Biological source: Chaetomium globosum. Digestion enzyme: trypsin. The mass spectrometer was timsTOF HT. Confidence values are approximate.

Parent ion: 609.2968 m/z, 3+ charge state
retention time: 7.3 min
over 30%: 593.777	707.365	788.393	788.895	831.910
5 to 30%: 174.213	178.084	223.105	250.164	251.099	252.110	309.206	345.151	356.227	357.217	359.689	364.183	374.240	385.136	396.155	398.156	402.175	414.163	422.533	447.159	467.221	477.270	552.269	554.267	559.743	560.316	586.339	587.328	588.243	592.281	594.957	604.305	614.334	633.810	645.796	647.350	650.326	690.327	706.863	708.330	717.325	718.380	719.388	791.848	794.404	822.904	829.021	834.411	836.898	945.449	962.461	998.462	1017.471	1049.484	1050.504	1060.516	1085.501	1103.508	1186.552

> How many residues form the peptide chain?
Residue count: 15.

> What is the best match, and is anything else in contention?
YSYLIHSEDASWQVK
How sure: very strong, 99%
Next best: n/a

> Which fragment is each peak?
a2 (223.11), b2 (251.10), y3-H2O (356.23), y3-NH3 (357.22), y3 (374.24), b3-H2O (396.16), internal SWQ (402.18), b3 (414.16), internal IHSE (467.22), internal SYLI (477.27), y4 (560.32), y10²⁺ (593.78), y5 (647.35), y11²⁺ (650.33), y12²⁺ (706.86), y6 (718.38), y13²⁺ (788.39), y13²⁺ isotope (788.90), y14-H2O²⁺ (822.90), y14²⁺ (831.91), y8-NH3 (945.45), y8 (962.46), y9 (1049.48), y10 (1186.55)